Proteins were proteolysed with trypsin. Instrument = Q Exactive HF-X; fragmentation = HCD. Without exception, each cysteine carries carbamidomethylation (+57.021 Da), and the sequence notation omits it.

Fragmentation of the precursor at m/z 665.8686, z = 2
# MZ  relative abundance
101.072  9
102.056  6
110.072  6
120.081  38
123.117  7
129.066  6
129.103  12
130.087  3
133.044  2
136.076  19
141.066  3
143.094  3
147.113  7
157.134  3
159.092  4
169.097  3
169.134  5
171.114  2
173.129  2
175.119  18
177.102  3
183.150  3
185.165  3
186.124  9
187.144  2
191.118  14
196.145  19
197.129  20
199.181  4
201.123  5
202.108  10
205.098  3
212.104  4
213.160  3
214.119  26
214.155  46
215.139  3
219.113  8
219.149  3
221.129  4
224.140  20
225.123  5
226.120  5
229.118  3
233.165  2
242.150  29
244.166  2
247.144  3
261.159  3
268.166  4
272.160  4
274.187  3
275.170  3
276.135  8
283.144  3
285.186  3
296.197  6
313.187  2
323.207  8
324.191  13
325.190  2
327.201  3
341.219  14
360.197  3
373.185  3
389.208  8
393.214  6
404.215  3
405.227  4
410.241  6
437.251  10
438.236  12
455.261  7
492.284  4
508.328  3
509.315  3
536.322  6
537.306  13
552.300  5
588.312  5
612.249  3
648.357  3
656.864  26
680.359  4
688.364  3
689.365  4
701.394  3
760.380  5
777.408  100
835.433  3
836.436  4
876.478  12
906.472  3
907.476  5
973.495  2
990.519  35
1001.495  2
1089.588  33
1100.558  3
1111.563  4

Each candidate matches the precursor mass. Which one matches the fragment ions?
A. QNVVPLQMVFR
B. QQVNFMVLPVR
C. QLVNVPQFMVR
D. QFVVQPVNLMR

Option C: QLVNVPQFMVR.

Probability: 0.99
Ions assigned:
- 101.072: a1
- 120.081: F immonium
- 169.134: int. VP-CO
- 175.119: y1
- 185.165: int. LV-CO
- 186.124: int. VN-CO
- 197.129: int. VP
- 213.160: int. LV
- 214.119: int. VN
- 214.155: a2
- 224.140: b2-H2O
- 225.123: b2-NH3
- 226.120: int. PQ
- 242.150: b2
- 274.187: y2
- 276.135: int. QF
- 313.187: int. VNV
- 323.207: b3-H2O
- 324.191: b3-NH3
- 325.190: int. VPQ
- 327.201: int. LVN
- 341.219: b3
- 373.185: int. PQF
- 389.208: y6 2+
- 405.227: y3
- 410.241: int. VNVP
- 437.251: b4-H2O
- 438.236: b4-NH3
- 455.261: b4
- 536.322: b5-H2O
- 537.306: b5-NH3
- 552.300: y4
- 656.864: p-H2O 2+
- 680.359: y5
- 760.380: y6-NH3
- 777.408: y6
- 876.478: y7
- 973.495: y8-NH3
- 990.519: y8
- 1089.588: y9